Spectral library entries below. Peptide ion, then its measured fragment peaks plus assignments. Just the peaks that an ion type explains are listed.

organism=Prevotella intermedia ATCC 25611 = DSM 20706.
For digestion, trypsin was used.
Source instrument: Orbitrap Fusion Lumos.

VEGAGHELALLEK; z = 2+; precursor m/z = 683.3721
102.055	22	Imm-E
110.071	50	Imm-H
129.102	100	y1-H2O
130.086	53	y1-NH3
147.112	100	y1
201.123	63	a2
229.118	38	b2
258.145	45	a3
276.155	30	y2
286.140	32	b3
389.239	30	y3
476.777	25	y8++
505.287	22	y9++
551.258	16	b6
569.317	80	y11++
624.832	36	y12-H2O++
633.839	32	y12++
686.445	18	y6
815.490	26	y7
864.424	53	b9
977.504	40	b10
1009.566	22	y9
1090.591	18	b11
1137.626	35	y11
Assignment confidence: 99%

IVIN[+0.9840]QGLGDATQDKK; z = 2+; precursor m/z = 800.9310
101.071	6	Imm-Q
129.102	19	y1-H2O
147.112	11	y1
185.165	97	a2
201.123	4	internal-IN[+0.9840]-CO
213.160	100	b2
229.118	8	internal-IN[+0.9840]
244.092	13	internal-N[+0.9840]Q
244.129	4	internal-DK
275.208	24	y2
301.114	14	internal-N[+0.9840]QG
326.242	6	b3
328.186	4	internal-VIN[+0.9840]
345.140	7	internal-TQD
357.177	13	internal-IN[+0.9840]Q
372.188	4	internal-QDK
390.235	10	y3
414.198	13	internal-IN[+0.9840]QG
441.270	7	b4
456.246	7	internal-VIN[+0.9840]Q
500.285	7	y4-H2O
501.266	4	y4-NH3
518.295	8	y4
571.793	7	y11-H2O++
572.287	18	y11-NH3++
619.342	12	y5
626.351	6	b6
638.312	13	y12++
690.378	26	y6
694.855	13	y13++
805.407	10	y7
844.415	5	y8-H2O
862.427	52	y8
975.510	22	y9
1014.515	5	y10-H2O
1032.532	45	y10
1143.567	29	y11-NH3
1160.584	8	y11
1258.597	6	y12-NH3
1275.618	44	y12
1388.701	20	y13
1389.706	22	y13 isotope
Assignment confidence: 99%

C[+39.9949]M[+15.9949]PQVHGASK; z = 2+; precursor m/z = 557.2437
84.081	16	Imm-K-NH3
110.072	16	Imm-H
129.103	100	y1-H2O
130.087	12	y1-NH3
147.114	17	y1
216.135	6	y2-H2O
227.050	14	b2-CH4SO
234.146	16	y2
263.053	5	a2
266.125	6	internal-HGA
291.049	29	b2
325.188	7	internal-PQV
362.206	33	y4
403.222	5	y8-H2O++
412.228	80	y8++
452.163	8	b4-CH4SO
499.267	43	y5
516.161	7	b4
525.250	68	prec-CH4SO++
590.307	7	internal-PQVHGA
598.336	29	y6
709.367	7	y7-NH3
726.395	9	y7
752.288	5	b6
805.437	6	y8-H2O
816.351	6	b8-CH4SO
823.448	67	y8
Assignment confidence: 90%